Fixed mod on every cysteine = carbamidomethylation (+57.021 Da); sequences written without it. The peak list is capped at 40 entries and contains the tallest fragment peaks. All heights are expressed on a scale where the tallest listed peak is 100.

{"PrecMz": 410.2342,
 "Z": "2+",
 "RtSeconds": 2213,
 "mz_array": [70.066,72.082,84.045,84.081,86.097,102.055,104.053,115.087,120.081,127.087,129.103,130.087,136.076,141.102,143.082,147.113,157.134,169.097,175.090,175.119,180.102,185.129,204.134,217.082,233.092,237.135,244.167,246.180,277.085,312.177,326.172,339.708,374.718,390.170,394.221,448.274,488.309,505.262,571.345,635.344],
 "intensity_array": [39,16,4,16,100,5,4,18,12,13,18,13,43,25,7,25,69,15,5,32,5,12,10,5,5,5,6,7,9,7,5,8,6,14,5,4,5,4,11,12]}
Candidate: ALM[Oxidation]ELVK
Conf.: firm, 99%
Other contenders: nothing close
Calculated monoisotopic mass: 818.4572 Da; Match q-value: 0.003; Precursor neutral mass: 818.454 Da; Order not fixed by the main ion series: E4-L5
Fragment annotation: 72.08 is imm V, 84.05 is imm E-H2O, 84.08 is imm K-NH3, 86.10 is imm L/I, 102.06 is imm E, 104.05 is imm M, 129.10 is y1-H2O, 130.09 is y1-NH3, 147.11 is y1, 157.13 is a2, 185.13 is b2, 246.18 is y2, 277.09 is int M[Oxidation]E, 374.72 is y6^2, 390.17 is int LM[Oxidation]E, 488.31 is y4, 571.35 is y5-CH4SO, 635.34 is y5

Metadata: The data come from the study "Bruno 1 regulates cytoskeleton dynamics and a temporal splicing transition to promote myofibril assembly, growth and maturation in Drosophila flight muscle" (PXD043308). Taxonomy: Drosophila melanogaster. Digestion protease: trypsin. The fragmentation method was HCD, and the measurements were made on Q Exactive HF.